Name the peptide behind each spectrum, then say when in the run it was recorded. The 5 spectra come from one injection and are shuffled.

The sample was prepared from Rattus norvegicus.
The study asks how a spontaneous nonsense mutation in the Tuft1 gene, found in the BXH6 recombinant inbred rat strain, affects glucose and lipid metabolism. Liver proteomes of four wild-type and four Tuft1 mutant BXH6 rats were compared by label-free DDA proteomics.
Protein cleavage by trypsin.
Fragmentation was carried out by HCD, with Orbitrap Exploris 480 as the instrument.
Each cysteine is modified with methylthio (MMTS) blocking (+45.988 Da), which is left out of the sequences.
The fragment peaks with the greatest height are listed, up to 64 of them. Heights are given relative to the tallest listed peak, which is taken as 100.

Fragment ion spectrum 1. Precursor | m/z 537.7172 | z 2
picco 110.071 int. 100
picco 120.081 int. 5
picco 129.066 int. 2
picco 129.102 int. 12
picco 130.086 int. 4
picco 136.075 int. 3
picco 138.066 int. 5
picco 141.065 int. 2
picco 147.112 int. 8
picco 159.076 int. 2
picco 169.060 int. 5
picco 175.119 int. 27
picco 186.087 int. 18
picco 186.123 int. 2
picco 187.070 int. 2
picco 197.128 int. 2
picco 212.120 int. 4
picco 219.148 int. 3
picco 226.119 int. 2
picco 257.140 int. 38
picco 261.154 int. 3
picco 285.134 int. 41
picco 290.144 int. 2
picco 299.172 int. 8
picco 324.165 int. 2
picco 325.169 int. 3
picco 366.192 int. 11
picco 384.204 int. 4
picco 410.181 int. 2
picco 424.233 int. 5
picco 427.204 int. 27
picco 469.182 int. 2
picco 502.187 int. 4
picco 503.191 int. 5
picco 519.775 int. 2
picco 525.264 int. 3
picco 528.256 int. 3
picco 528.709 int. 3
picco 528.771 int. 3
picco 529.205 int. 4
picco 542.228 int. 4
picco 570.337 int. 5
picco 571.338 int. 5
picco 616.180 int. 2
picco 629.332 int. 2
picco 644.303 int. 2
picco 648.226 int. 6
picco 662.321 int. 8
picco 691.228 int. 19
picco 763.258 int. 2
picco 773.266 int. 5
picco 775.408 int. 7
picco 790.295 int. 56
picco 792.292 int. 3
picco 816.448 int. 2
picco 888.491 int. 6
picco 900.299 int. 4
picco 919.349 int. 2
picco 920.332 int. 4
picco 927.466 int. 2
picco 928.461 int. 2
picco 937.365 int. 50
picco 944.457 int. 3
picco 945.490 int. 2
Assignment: HFVCDHDR
Match confidence: near certain
Fragment annotation: 110.07 [imm. H]; 120.08 [imm. F]; 175.12 [y1]; 257.14 [a2]; 285.13 [b2]; 290.14 [y2]; 366.19 [b3-H2O]; 384.20 [b3]; 410.18 [y3-NH3]; 427.20 [y3]; 469.18 [y7++]; 528.71 [prec-H2O++]; 529.21 [prec-NH3++]; 542.23 [y4]; 648.23 [b5]; 691.23 [y5]; 773.27 [y6-NH3]; 790.30 [y6]; 919.35 [y7-H2O]; 920.33 [y7-NH3]; 937.37 [y7]
Looks chimeric with: GQLIHTYNK [z=2] - 147.11 [y1]; 186.09 [b2]; 261.15 [y2]; 299.17 [b3]; 525.26 [y4]; 662.32 [y5]; 775.41 [y6]; 888.49 [y7]; 927.47 [b8]
RT: 24.9 min

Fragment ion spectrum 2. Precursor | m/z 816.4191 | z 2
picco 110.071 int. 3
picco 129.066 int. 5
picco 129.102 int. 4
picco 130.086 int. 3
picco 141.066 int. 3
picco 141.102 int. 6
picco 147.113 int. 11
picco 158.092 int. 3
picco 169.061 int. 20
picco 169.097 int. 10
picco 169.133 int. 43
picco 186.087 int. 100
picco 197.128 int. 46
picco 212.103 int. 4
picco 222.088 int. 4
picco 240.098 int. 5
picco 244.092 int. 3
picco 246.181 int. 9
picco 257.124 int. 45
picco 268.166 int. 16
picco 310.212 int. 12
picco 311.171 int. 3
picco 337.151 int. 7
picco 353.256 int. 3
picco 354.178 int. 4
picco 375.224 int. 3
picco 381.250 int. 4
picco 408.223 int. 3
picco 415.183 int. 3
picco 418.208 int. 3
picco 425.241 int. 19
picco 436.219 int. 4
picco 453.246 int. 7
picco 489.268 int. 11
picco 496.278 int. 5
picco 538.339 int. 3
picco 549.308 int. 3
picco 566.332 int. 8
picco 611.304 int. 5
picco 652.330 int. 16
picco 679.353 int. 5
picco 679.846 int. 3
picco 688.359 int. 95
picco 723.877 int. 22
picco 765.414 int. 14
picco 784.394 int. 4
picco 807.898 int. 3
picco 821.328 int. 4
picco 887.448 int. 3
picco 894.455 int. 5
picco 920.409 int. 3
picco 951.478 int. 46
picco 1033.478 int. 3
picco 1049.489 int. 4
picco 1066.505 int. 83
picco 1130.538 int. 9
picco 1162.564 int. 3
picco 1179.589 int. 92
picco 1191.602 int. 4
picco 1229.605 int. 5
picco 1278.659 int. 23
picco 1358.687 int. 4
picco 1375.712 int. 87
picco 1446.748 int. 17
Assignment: GQAPVIDGELYNEVK
Match confidence: near certain
Fragment annotation: 129.10 [y1-H2O]; 130.09 [y1-NH3]; 141.10 [int(AP-CO)]; 147.11 [y1]; 158.09 [a2]; 169.06 [b2-NH3]; 169.10 [int(AP)]; 169.13 [int(PV-CO)]; 186.09 [b2]; 197.13 [int(PV)]; 240.10 [b3-NH3]; 244.09 [int(NE)]; 246.18 [y2]; 257.12 [b3]; 268.17 [int(APV)]; 310.21 [int(PVI)]; 337.15 [b4-NH3]; 354.18 [b4]; 375.22 [y3]; 381.25 [int(APVI)]; 415.18 [int(IDGE)]; 425.24 [int(PVID)]; 436.22 [b5-NH3]; 453.25 [b5]; 489.27 [y4]; 538.34 [a6]; 549.31 [b6-NH3]; 566.33 [b6]; 611.30 [int(PVIDGE)]; 652.33 [y5]; 679.35 [y12-H2O++]; 679.85 [y12-NH3++]; 688.36 [y12++]; 723.88 [y13++]; 765.41 [y6]; 807.90 [prec-NH3++]; 894.46 [y7]; 951.48 [y8]; 1066.51 [y9]; 1162.56 [y10-NH3]; 1179.59 [y10]; 1278.66 [y11]; 1358.69 [y12-NH3]; 1375.71 [y12]; 1446.75 [y13]
RT: 71.7 min

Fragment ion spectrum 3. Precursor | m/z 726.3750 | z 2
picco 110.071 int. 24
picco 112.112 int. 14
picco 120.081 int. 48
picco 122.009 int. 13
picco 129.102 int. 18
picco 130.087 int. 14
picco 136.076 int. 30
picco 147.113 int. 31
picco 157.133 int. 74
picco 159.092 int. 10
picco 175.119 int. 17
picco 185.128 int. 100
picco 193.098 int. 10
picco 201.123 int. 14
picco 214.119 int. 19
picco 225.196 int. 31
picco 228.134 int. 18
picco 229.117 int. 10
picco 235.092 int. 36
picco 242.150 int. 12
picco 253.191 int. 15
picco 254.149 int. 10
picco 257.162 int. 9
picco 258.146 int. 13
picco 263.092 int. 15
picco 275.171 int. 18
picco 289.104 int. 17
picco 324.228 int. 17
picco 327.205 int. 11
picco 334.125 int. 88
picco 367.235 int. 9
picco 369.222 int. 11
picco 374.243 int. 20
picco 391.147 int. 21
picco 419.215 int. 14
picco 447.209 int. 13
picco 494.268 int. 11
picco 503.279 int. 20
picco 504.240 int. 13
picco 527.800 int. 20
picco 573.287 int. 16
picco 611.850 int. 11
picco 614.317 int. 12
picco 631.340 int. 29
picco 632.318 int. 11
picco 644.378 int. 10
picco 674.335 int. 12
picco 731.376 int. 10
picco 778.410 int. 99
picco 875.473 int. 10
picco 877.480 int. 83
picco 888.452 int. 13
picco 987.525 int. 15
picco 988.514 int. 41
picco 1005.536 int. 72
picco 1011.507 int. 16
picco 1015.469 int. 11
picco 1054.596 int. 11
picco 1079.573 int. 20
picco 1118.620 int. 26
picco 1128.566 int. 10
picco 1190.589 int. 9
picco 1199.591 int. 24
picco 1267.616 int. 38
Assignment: ALCIQVFQEVQK
Match confidence: near certain
Fragment annotation: 120.08 [imm. F]; 129.10 [y1-H2O]; 130.09 [y1-NH3]; 147.11 [y1]; 157.13 [a2]; 185.13 [b2]; 201.12 [int(EV-CO)]; 228.13 [int(QV)]; 229.12 [int(EV)]; 242.15 [int(IQ)]; 257.16 [y2-H2O]; 258.15 [y2-NH3]; 275.17 [y2]; 334.13 [b3]; 374.24 [y3]; 391.15 [int(CIQ)]; 419.22 [a4]; 447.21 [b4]; 494.27 [y8-H2O++]; 503.28 [y4]; 614.32 [y5-NH3]; 631.34 [y5]; 674.34 [b6]; 778.41 [y6]; 877.48 [y7]; 987.53 [y8-H2O]; 988.51 [y8-NH3]; 1005.54 [y8]; 1118.62 [y9]; 1267.62 [y10]
RT: 96.6 min

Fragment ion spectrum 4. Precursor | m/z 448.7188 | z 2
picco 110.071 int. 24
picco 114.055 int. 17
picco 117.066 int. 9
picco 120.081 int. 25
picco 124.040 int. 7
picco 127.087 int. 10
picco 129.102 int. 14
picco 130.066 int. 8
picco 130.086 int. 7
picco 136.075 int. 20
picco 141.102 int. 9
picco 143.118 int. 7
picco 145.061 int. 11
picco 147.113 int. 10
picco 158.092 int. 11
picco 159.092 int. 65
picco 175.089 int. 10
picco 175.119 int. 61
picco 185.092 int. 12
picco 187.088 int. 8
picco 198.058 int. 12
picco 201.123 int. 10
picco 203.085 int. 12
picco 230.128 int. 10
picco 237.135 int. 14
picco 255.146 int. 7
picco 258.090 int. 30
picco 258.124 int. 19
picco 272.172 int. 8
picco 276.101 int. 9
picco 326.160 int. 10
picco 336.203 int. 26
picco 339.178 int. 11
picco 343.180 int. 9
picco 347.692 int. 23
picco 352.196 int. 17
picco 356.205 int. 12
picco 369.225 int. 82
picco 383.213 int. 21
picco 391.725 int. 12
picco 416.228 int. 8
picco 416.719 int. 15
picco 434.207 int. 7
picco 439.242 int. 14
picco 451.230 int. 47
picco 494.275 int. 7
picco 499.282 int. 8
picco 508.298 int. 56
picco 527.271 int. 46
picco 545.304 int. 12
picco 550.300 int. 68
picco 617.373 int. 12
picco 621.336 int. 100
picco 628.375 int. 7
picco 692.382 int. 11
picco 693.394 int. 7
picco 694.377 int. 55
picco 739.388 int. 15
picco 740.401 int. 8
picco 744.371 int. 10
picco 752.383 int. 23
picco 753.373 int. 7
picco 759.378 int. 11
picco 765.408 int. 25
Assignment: GSMAVFER
Match confidence: near certain
Fragment annotation: 117.07 [a2]; 120.08 [imm. F]; 145.06 [b2]; 158.09 [y1-NH3]; 175.12 [y1]; 258.09 [b3-H2O]; 276.10 [b3]; 434.21 [y3-NH3]; 451.23 [y3]; 550.30 [y4]; 621.34 [y5]; 752.38 [y6]
RT: 43.7 min

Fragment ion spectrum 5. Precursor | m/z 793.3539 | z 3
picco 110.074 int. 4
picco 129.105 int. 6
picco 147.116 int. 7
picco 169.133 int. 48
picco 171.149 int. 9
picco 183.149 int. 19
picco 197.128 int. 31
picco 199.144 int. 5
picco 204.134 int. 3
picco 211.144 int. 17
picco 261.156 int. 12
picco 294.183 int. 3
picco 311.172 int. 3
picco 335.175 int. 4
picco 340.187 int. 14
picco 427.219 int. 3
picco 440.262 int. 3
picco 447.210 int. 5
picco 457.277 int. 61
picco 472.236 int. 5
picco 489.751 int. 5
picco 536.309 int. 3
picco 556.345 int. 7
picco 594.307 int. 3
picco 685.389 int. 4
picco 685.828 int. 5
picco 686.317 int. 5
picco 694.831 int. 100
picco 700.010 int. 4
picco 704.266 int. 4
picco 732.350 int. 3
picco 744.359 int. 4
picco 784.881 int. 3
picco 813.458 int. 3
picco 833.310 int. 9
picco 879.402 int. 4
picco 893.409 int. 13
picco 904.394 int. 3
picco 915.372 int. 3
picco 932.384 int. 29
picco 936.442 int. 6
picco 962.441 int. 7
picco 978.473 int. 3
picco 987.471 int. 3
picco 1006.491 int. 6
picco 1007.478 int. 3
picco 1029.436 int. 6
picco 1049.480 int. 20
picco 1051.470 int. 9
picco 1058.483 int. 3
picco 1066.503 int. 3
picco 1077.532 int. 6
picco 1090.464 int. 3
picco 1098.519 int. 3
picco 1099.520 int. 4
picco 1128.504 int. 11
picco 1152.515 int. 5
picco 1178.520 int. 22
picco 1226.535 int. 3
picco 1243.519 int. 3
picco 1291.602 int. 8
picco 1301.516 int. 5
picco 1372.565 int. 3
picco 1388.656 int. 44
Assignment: VVGGGHSPSDIACTDGFM(ox)IHMGK
Match confidence: near certain
Fragment annotation: 110.07 [imm. H]; 147.12 [y1]; 171.15 [a2]; 199.14 [b2]; 204.13 [y2]; 335.18 [y3]; 447.21 [b10++]; 472.24 [y4]; 594.31 [b7]; 732.35 [y6]; 893.41 [b10]; 936.44 [y8]; 987.47 [y9-CH4SO]; 1006.49 [b11]; 1051.47 [y9]; 1077.53 [b12]; 1090.46 [y21++]; 1152.52 [y10]; 1226.54 [b13]; 1301.52 [y11]; 1372.57 [y12]
RT: 73.0 min